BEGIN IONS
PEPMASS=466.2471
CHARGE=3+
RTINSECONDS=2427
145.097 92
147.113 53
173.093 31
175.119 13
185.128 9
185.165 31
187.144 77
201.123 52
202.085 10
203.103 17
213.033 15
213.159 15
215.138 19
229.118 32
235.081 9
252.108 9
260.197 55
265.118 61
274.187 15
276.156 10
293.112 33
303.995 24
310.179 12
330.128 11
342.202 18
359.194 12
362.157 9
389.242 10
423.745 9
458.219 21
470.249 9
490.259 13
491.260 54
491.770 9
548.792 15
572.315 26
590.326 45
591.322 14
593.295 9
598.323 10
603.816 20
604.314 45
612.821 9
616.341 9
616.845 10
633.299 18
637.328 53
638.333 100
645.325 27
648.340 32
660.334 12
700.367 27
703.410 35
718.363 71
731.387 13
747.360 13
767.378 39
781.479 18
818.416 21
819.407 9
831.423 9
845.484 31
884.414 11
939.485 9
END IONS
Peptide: TAQNHPM[Oxidation]LVELK [very strong, 99%]
Molecular formula: C60H101N17O19S
Cleavages seen: 8 of 11
Protein's organism: Bos taurus
Measured neutral mass: 1395.719 Da
Order not shown by the fragments: P6-V9
Fragment assignments: 147.113 -> y1; 260.197 -> y2; 389.242 -> y3; 845.484 -> y7; 491.770 -> y8++; 548.792 -> y9++; 612.821 -> y10++; 648.340 -> y11++; 173.093 -> b2; 731.387 -> y6-NH3; 781.479 -> y7-CH4SO; 603.816 -> y10-H2O++; 604.314 -> y10-NH3++; 616.341 -> y11-CH4SO++; 145.097 -> a2; 342.202 -> internal-LVE; 616.845 -> y11-CH4SO++ M+1

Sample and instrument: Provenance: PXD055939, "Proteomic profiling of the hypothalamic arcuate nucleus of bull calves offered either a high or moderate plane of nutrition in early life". The sample analysed here came from Bos taurus. Sample details: material: hypothalamic arcuate nucleus. Peptides were generated by digestion with trypsin. The instrument was Q Exactive HF, and the fragmentation method was HCD.